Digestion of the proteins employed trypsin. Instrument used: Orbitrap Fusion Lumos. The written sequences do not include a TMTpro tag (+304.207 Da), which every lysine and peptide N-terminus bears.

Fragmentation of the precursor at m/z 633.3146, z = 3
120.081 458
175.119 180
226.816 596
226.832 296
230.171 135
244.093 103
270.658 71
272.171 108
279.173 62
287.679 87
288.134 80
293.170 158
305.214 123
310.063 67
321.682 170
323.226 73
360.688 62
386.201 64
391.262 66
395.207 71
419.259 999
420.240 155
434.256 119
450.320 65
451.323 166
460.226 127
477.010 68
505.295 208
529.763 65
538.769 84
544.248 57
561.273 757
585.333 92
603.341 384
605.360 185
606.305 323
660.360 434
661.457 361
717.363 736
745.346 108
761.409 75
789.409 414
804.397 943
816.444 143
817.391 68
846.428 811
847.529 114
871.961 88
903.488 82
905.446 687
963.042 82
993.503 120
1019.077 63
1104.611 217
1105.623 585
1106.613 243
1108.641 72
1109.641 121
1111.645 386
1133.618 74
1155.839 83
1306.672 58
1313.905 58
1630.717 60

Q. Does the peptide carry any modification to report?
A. No, none.

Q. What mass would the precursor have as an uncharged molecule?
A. Applying (m/z − 1.00728) × 3 yields 1896.922 Da.

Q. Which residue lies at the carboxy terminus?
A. That is arginine (R).

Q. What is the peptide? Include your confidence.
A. {"NPSGEGFTSGVTNNGR": "near certain"}

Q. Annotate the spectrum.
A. {"y1+": 175.119, "y4+": 460.226, "y5+": 561.273, "y7+": 717.363, "y8+": 804.397, "y9+": 905.446, "b1+": 419.259, "b3+": 603.341, "b4+": 660.360, "b5+": 789.409, "b6+": 846.428, "b7+": 993.503, "y5-NH3+": 544.248, "b3-H2O+": 585.333, "a1+": 391.262, "a5+": 761.409, "int(GEG)": 244.093, "immonium F": 120.081, "cleaved tag": 305.214}

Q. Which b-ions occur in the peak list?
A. b1, b3, b4, b5, b6 and b7.